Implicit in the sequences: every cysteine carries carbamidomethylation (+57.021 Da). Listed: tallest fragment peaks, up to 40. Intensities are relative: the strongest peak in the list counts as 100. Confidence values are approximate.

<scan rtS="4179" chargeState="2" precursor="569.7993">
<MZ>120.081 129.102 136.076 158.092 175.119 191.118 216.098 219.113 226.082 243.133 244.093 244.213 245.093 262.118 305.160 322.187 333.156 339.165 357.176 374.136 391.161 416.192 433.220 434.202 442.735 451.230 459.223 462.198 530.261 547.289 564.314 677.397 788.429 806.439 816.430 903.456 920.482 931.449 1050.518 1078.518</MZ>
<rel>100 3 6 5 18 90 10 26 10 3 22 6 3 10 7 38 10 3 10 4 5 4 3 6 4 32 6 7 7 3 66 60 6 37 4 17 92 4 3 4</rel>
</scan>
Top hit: AFNELIEFR
Certainty: almost certain, 99%
Monoisotopic mass: 1137.5819 Da
Error: +1.9 ppm
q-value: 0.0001
From protein: Nuclease domain containing protein (EHI_101240, C4M8B5)
Residues: 378-386
Fragment annotation: 120.081 -> imm. F; 158.092 -> y1-NH3; 175.119 -> y1; 191.118 -> a2; 216.098 -> int(NE-CO); 219.113 -> b2; 226.082 -> int(NE-H2O); 243.133 -> int(EL); 244.093 -> int(NE); 262.118 -> int(FN); 305.160 -> a3; 322.187 -> y2; 333.156 -> b3; 339.165 -> int(NEL-H2O); 357.176 -> int(NEL); 391.161 -> int(FNE); 433.220 -> y3-H2O; 434.202 -> y3-NH3; 451.230 -> y3; 462.198 -> b4; 547.289 -> y4-NH3; 564.314 -> y4; 677.397 -> y5; 788.429 -> y6-H2O; 806.439 -> y6; 903.456 -> y7-NH3; 920.482 -> y7; 1050.518 -> y8-NH3

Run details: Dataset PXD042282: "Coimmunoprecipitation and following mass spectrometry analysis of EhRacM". Sample species: Entamoeba histolytica HM-1:IMSS. The sample: strain: HM-1:IMSS; material: trophozoites; genotype: empty vector (pEhEx-HA mock); treatment: DSP crosslinking; medium: BIS medium; extract: anti-HA co-immunoprecipitation eluate. Digest: trypsin. Acquired on Orbitrap Fusion Lumos.